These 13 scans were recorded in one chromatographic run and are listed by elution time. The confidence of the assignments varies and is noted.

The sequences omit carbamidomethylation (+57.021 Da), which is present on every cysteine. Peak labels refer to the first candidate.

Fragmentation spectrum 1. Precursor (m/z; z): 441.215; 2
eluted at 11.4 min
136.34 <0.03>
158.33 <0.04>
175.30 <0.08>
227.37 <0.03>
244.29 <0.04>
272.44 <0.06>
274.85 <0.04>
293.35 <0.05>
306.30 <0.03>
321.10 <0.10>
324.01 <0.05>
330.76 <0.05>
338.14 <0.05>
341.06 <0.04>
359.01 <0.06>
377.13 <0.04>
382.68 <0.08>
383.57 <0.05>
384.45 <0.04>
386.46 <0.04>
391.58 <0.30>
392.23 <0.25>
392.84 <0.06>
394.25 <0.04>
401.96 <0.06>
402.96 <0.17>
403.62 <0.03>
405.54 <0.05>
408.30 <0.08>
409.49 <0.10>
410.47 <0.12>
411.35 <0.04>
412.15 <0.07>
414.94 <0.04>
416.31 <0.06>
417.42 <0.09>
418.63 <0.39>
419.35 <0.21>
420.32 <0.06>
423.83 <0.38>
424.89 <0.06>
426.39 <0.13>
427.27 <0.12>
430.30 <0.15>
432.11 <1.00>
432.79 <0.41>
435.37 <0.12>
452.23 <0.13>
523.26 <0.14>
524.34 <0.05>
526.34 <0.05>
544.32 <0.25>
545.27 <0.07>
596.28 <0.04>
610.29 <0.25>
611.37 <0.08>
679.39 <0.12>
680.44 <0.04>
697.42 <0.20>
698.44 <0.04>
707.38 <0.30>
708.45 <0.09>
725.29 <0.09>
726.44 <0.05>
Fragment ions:
- y1, 175.30
- y3, 452.23
- y4, 523.26
- y5, 610.29
- y6, 697.42
- b4, 430.30
- b5, 544.32
- b6, 707.38
- b4-H2O, 412.15
- b5-H2O, 526.34
- a2, 244.29
- y6-H2O or a6, 679.39
- precursor-H2O 2+, 432.11
- y4 isotope, 524.34
- b5 isotope, 545.27
- y5 isotope, 611.37
- y6 isotope, 698.44
- b6 isotope, 708.45
Suggested sequence: (+27.99)-RSSANYR [good]

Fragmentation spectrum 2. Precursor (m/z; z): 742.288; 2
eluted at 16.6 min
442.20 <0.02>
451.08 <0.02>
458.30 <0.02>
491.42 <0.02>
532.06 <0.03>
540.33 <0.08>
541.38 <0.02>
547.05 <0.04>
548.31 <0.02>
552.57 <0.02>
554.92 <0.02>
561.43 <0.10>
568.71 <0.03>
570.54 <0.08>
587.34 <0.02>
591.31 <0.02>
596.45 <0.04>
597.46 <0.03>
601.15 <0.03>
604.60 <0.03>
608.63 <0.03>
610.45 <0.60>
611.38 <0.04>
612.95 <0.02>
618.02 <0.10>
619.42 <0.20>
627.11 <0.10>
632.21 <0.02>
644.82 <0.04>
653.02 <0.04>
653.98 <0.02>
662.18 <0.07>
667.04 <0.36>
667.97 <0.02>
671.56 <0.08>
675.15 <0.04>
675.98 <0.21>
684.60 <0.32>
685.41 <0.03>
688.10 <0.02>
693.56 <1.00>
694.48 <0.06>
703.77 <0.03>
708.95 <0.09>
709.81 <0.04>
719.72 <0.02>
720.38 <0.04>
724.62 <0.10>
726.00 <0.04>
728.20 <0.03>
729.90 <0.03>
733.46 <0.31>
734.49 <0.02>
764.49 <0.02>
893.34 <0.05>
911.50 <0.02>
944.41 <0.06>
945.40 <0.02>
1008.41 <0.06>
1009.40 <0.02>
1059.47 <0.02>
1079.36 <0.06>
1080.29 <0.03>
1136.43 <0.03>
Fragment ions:
- y6, 591.31
- y7, 720.38
- y9, 944.41
- b7, 893.34
- b8, 1008.41
- b9, 1079.36
- b10, 1136.43
- b11 2+, 619.42
- b12 2+, 675.98
- b4-H3PO4, 442.20
- b11-H3PO4 2+, 570.54
- b4 or b9 2+, 540.33
- b5 or b12-H3PO4 2+, 627.11
- precursor-H3PO4 2+, 693.56
- precursor-H2O 2+, 733.46
- y9 isotope, 945.40
- b8 isotope, 1009.40
- b9 isotope, 1080.29
Suggested sequence: RTS(+79.97)DSHEDAGTLD [tentative]; RT(+79.97)SDSHEDAGTLD [tentative]
These differ only in where the modification sits.

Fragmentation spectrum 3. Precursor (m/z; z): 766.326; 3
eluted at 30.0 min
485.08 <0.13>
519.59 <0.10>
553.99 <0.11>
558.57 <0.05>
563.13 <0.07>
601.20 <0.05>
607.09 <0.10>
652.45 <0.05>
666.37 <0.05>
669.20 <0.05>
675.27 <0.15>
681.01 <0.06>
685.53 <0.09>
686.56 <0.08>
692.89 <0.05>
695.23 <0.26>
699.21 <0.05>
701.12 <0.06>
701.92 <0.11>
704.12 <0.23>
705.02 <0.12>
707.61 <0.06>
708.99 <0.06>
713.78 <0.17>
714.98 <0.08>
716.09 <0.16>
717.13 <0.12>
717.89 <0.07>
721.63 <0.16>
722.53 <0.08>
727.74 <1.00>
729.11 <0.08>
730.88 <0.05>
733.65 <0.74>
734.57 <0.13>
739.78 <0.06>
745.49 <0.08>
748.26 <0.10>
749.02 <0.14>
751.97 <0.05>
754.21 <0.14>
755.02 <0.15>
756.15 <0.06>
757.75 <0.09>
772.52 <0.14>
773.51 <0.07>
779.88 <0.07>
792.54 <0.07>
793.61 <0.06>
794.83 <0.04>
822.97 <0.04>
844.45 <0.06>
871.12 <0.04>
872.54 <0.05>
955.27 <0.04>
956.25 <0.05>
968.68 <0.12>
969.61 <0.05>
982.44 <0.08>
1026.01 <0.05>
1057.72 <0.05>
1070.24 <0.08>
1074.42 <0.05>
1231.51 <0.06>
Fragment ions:
- y6, 685.53
- y7, 772.52
- y9, 968.68
- y9 2+, 485.08
- y13 2+, 704.12
- y15 2+, 822.97
- b6, 652.45
- b10, 1074.42
- y10-H3PO4 2+, 519.59
- y11-H3PO4 2+, 563.13
- y14-H3PO4 2+, 745.49
- b8-H3PO4, 792.54
- b8-H2O, 872.54
- b15-H3PO4 2+, 757.75
- precursor-H3PO4 3+, 733.65
- y7 isotope, 773.51
Suggested sequence: ASSSYRGT(+79.97)PSSS(+79.97)PVSPQESPK with an M+1 precursor [tentative]; ASSSYRGT(+79.97)PSS(+79.97)SPVSPQESPK with an M+1 precursor [speculative]; ASSSYRGTPS(+79.97)SS(+79.97)PVSPQESPK with an M+1 precursor [speculative]
These differ only in where the modification sits.

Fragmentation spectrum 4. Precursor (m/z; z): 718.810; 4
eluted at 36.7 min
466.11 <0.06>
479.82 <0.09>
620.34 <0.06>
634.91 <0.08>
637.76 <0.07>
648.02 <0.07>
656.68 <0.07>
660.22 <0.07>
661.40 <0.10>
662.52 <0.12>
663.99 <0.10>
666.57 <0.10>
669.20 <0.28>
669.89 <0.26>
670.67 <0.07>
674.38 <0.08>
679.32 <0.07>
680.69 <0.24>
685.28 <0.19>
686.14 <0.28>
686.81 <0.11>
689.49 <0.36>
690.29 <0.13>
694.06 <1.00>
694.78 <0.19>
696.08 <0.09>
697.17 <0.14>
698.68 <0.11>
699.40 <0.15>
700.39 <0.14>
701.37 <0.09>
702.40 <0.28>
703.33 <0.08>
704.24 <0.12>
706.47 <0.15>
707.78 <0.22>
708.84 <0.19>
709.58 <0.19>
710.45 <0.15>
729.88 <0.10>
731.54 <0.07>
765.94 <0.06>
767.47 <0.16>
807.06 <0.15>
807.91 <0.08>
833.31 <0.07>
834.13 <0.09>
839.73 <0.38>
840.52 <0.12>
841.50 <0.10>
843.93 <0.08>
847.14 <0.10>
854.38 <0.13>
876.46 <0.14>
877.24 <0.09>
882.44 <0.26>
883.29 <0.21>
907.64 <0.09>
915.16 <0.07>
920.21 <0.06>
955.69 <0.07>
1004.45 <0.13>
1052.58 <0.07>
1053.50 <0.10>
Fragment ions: no ion series assigned
Suggested sequence: not identified

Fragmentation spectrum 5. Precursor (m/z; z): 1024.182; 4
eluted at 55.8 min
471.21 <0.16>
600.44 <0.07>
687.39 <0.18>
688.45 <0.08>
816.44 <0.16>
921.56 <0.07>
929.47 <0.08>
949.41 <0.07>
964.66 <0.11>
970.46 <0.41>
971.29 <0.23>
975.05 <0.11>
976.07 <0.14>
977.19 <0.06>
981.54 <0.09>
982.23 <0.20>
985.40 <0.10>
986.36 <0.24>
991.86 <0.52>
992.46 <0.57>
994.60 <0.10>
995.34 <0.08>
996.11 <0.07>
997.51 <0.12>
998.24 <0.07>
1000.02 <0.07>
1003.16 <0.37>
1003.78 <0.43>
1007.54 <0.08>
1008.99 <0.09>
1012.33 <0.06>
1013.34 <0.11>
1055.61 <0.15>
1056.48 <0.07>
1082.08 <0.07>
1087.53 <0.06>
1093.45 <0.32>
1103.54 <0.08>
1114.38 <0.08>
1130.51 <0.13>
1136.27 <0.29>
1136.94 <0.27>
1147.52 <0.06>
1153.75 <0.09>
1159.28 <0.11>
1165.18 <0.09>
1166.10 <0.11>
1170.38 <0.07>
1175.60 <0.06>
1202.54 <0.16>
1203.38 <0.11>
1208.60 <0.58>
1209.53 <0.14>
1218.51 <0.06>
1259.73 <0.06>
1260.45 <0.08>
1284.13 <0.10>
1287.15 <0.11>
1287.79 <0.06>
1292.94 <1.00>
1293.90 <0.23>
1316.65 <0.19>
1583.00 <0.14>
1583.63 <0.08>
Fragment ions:
- y5, 471.21
- y6, 600.44
- y7, 687.39
- y8, 816.44
- y9, 929.47
- y12, 1316.65
- y20 2+, 1147.52
- b8, 995.34
- b21 2+, 1260.45
- b26 2+, 1583.00
- b26 3+, 1055.61
- b27 3+, 1093.45
- b28 3+, 1136.27
- b29 3+, 1165.18
- b33 3+, 1292.94
- y17-H2O 2+, 964.66
- y7 isotope, 688.45
Suggested sequence: T(+79.97)LQKEADEEDSDEETSYPERSEQEEELESEPGVAK with an M+1 precursor [tentative]; TLQKEADEEDS(+79.97)DEETSYPERSEQEEELESEPGVAK with an M+1 precursor [speculative]; TLQKEADEEDSDEETS(+79.97)YPERSEQEEELESEPGVAK with an M+1 precursor [speculative]; TLQKEADEEDSDEET(+79.97)SYPERSEQEEELESEPGVAK with an M+1 precursor [speculative]
These differ only in where the modification sits.

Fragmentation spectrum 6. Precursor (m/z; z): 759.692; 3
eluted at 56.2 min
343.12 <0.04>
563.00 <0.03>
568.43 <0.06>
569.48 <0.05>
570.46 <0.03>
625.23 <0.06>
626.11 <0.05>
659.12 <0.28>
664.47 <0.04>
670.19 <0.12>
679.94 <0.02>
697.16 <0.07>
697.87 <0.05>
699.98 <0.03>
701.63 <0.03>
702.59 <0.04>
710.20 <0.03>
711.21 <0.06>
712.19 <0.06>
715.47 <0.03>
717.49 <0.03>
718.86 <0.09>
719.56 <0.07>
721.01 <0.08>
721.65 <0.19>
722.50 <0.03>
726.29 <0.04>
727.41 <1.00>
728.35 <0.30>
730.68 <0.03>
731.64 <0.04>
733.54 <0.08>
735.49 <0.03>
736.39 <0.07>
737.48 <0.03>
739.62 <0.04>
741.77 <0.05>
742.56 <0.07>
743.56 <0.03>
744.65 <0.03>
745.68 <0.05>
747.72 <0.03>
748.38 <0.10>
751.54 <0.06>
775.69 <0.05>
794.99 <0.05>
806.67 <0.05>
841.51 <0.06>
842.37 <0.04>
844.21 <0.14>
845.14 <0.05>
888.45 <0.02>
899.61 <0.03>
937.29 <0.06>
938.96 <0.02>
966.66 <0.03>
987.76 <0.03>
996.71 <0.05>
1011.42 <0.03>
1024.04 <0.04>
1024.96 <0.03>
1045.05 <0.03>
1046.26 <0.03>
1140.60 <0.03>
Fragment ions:
- y3, 343.12
- y5, 568.43
- y6, 735.49
- y12 2+, 718.86
- y14 2+, 844.21
- y17 3+, 659.12
- b8, 841.51
- b10, 1011.42
- y12-H3PO4 2+, 670.19
- b15-H3PO4 2+, 806.67
- precursor-H3PO4 3+, 727.41
- b8 isotope, 842.37
Suggested sequence: STDTGEHLGLQFQQS(+79.97)PKPAR [firm]

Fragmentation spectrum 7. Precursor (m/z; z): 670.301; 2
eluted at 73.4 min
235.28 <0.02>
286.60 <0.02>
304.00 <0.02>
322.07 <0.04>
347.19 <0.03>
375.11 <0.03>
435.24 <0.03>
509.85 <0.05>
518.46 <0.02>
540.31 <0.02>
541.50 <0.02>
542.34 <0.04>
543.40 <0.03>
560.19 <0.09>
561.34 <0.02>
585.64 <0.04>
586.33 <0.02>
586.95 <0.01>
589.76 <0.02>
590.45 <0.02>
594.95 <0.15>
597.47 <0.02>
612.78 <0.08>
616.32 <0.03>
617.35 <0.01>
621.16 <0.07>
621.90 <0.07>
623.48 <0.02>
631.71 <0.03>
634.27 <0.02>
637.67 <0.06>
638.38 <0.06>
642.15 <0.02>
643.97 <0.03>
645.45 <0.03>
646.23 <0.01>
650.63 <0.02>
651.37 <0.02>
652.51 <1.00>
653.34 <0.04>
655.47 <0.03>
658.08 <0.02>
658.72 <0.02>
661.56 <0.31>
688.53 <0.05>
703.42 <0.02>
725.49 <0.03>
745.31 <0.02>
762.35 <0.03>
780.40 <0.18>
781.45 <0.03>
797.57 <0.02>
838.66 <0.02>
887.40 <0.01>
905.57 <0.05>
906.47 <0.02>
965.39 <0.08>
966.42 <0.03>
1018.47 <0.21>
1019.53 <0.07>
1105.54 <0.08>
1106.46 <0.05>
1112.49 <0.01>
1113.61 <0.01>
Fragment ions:
- y3, 322.07
- y4, 435.24
- y5, 594.95
- y6, 652.51
- y8, 780.40
- y10, 965.39
- b4, 375.11
- b6, 560.19
- b8, 688.53
- b9, 745.31
- b10, 905.57
- b11, 1018.47
- b12, 1105.54
- y8-H2O, 762.35
- b6-H2O, 542.34
- a4, 347.19
- precursor-H2O 2+, 661.56
- b6 isotope, 561.34
- y6 isotope, 653.34
- y8 isotope, 781.45
- b10 isotope, 906.47
- y10 isotope, 966.42
- b11 isotope, 1019.53
- b12 isotope, 1106.46
Suggested sequence: GIGFGQGAGCLSTD [firm]

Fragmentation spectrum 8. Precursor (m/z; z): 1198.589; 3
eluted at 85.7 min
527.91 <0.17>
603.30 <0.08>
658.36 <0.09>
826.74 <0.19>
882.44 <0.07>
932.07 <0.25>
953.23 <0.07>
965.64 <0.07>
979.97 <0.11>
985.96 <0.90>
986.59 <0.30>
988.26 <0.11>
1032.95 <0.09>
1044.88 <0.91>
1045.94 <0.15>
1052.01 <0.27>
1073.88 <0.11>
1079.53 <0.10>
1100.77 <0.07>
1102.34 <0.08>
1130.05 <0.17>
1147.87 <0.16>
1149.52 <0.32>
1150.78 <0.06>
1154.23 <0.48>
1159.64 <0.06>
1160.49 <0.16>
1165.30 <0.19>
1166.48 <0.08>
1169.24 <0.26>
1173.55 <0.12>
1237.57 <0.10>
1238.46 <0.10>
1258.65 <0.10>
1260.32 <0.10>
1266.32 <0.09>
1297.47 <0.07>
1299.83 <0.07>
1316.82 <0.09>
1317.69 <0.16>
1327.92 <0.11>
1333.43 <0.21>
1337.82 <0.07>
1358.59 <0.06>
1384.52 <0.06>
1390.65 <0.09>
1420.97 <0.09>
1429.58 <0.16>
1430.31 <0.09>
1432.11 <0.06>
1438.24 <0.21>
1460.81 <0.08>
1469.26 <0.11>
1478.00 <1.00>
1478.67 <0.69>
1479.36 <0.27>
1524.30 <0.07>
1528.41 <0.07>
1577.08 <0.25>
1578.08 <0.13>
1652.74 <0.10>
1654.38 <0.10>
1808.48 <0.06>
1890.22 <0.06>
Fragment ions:
- y5, 658.36
- y9 2+, 527.91
- y15 2+, 826.74
- y17 2+, 932.07
- y19 2+, 1044.88
- y23 2+, 1237.57
- y24 2+, 1266.32
- y25 2+, 1316.82
- y27 2+, 1429.58
- y27 3+, 953.23
- y28 2+, 1478.00
- y28 3+, 985.96
- y29 2+, 1528.41
- y30 2+, 1577.08
- b32 2+, 1652.74
- y8-H2O, 965.64
- b12-NH3, 1159.64
- b14-H2O, 1358.59
Suggested sequence: TAST(+79.97)PTPPQTGGSLEPQPNGESPQVAVIIRPDDR with an M+1 precursor [tentative]; TAS(+79.97)TPTPPQTGGSLEPQPNGESPQVAVIIRPDDR with an M+1 precursor [speculative]; T(+79.97)ASTPTPPQTGGSLEPQPNGESPQVAVIIRPDDR with an M+1 precursor [speculative]
These differ only in where the modification sits.

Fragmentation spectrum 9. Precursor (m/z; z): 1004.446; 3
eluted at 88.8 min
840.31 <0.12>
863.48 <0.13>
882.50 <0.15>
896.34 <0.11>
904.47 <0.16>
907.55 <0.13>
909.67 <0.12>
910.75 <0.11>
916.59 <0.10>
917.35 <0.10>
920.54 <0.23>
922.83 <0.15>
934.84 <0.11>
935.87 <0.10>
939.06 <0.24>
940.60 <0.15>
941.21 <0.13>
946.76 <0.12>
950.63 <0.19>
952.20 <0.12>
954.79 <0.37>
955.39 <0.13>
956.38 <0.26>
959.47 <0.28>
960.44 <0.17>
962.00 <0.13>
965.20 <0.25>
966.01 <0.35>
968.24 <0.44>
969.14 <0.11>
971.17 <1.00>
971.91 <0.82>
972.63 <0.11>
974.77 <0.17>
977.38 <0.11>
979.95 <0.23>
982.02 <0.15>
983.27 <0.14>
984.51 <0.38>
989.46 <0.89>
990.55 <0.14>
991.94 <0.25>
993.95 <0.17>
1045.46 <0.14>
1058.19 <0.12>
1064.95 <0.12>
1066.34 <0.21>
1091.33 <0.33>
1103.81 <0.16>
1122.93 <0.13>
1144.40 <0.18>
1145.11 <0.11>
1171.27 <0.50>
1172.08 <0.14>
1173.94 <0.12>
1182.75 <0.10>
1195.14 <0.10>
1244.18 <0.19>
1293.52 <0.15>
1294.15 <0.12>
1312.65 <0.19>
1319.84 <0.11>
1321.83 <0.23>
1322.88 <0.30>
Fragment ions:
- y9, 989.46
- y17 2+, 896.34
- b9, 904.47
- b26 2+, 1321.83
- b10-H3PO4, 907.55
- precursor-H3PO4 3+, 971.91
- y9 isotope, 990.55
Suggested sequence: APLS(+79.97)PGVTTTLTDDEDAADAPGTFSMGHR with an M+1 precursor [speculative]; APLSPGVTT(+79.97)TLTDDEDAADAPGTFSMGHR with an M+1 precursor [speculative]; APLSPGVTTT(+79.97)LTDDEDAADAPGTFSMGHR with an M+1 precursor [speculative]; APLSPGVT(+79.97)TTLTDDEDAADAPGTFSMGHR with an M+1 precursor [speculative]
These differ only in where the modification sits.

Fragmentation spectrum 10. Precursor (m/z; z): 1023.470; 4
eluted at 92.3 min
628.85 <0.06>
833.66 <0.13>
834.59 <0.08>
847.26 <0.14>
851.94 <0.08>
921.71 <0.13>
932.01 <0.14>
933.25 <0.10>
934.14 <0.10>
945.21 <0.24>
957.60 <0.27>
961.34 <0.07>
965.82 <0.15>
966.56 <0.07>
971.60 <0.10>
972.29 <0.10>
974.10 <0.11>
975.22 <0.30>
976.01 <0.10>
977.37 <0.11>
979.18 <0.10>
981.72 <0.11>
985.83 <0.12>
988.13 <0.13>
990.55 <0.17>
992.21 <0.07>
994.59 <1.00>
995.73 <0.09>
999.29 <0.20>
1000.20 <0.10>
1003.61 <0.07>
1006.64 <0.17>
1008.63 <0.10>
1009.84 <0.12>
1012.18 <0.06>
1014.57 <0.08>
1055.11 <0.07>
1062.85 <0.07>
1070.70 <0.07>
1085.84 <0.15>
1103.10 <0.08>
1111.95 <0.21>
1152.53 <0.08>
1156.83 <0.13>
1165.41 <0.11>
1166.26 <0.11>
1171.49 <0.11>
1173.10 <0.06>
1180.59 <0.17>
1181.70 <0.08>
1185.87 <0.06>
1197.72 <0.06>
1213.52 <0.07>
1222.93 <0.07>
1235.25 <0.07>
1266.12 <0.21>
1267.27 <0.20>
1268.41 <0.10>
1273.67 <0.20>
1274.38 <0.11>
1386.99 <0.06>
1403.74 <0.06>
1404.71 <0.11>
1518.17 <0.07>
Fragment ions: no ion series assigned
Suggested sequence: unassigned

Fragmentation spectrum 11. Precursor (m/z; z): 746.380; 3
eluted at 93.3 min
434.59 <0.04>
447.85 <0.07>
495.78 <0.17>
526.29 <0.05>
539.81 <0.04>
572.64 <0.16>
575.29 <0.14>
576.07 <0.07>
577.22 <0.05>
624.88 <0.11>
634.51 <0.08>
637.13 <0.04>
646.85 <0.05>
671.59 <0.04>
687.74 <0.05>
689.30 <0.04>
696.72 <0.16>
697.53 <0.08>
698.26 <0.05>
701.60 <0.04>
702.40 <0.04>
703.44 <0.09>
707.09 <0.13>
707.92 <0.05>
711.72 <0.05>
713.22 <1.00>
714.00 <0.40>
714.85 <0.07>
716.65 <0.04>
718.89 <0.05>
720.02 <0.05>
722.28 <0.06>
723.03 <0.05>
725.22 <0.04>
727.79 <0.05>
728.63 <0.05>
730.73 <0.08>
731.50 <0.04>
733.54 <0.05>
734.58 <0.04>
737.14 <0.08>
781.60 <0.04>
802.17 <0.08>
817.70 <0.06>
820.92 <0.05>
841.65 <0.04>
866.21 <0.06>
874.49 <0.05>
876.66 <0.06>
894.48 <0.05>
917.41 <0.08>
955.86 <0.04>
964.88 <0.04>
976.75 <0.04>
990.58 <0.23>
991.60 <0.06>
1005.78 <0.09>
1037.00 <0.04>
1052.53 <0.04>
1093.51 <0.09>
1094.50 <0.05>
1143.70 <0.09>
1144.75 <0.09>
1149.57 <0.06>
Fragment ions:
- y6, 634.51
- y9, 917.41
- y11, 1143.70
- y11 2+, 572.64
- y14 2+, 728.63
- b8, 894.48
- b10, 1093.51
- b15 2+, 802.17
- b14-H3PO4 2+, 696.72
- precursor-H3PO4 3+, 713.22
- b10 isotope, 1094.50
Suggested sequence: RSVS(+79.97)EAALAQPEGLLGTDTLK with an M+1 precursor [speculative]; RS(+79.97)VSEAALAQPEGLLGTDTLK with an M+1 precursor [speculative]
These differ only in where the modification sits.

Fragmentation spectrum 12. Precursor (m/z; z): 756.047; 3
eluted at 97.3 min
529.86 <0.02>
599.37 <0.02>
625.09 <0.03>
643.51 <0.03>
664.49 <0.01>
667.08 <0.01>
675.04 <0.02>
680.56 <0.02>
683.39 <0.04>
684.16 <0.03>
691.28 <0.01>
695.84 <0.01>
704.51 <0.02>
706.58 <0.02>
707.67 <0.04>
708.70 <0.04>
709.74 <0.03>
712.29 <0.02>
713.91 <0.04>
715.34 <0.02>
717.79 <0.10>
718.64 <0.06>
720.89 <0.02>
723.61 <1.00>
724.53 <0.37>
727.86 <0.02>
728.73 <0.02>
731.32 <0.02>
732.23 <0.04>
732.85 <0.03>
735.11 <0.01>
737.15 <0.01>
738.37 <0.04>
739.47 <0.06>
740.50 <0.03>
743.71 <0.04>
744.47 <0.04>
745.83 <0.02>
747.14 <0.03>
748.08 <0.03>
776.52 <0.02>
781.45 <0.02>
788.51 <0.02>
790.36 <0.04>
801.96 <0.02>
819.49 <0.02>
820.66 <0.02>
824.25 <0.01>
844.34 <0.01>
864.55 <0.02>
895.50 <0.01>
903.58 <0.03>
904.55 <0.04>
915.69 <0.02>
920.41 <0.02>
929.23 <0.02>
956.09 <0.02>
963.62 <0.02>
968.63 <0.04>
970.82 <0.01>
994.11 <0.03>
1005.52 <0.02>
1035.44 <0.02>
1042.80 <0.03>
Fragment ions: no ion series assigned
Suggested sequence: not identified

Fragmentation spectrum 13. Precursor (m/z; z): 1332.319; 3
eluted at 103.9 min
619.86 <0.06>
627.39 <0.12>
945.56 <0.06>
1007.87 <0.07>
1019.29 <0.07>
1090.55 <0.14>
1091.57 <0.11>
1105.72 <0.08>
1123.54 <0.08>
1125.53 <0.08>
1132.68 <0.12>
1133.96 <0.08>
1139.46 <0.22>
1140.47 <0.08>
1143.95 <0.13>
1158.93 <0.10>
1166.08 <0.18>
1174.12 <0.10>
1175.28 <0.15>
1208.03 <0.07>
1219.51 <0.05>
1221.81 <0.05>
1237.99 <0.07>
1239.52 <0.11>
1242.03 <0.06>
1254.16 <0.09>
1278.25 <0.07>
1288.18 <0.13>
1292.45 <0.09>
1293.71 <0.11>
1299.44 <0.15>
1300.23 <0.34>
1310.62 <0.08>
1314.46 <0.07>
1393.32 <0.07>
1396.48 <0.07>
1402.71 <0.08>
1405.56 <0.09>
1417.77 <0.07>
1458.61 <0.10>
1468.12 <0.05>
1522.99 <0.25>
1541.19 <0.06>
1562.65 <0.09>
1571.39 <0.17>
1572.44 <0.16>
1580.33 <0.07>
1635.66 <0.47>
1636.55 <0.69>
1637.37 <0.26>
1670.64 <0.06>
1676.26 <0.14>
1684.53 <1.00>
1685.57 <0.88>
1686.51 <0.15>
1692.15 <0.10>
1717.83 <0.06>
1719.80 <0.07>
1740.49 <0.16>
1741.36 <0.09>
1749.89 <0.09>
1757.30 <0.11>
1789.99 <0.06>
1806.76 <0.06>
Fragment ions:
- y20 2+, 1090.55
- y21 2+, 1139.46
- y27 2+, 1458.61
- y28 2+, 1522.99
- y29 2+, 1571.39
- y30 2+, 1635.66
- y31 2+, 1684.53
- y31 3+, 1123.54
- b6, 627.39
- b16, 1717.83
- b23 2+, 1208.03
- y22-H3PO4 2+, 1125.53
- b13-H2O, 1402.71
- a12, 1293.71
- precursor-H3PO4 3+, 1299.44
Suggested sequence: SPAELEPEPELEVLLAPVEEAGDADEGTVTRPLS(+79.97)PTR with an M+1 precursor [fair]; SPAELEPEPELEVLLAPVEEAGDADEGTVT(+79.97)RPLSPTR with an M+1 precursor [speculative]; SPAELEPEPELEVLLAPVEEAGDADEGTVTRPLSPT(+79.97)R with an M+1 precursor [speculative]; SPAELEPEPELEVLLAPVEEAGDADEGT(+79.97)VTRPLSPTR with an M+1 precursor [speculative]
These differ only in where the modification sits.

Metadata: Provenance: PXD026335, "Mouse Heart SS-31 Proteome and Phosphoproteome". Sample source (organism): Mus musculus. The protease used was trypsin. How were the ions fragmented? By CID. Fragment tolerance: 0.5 m/z.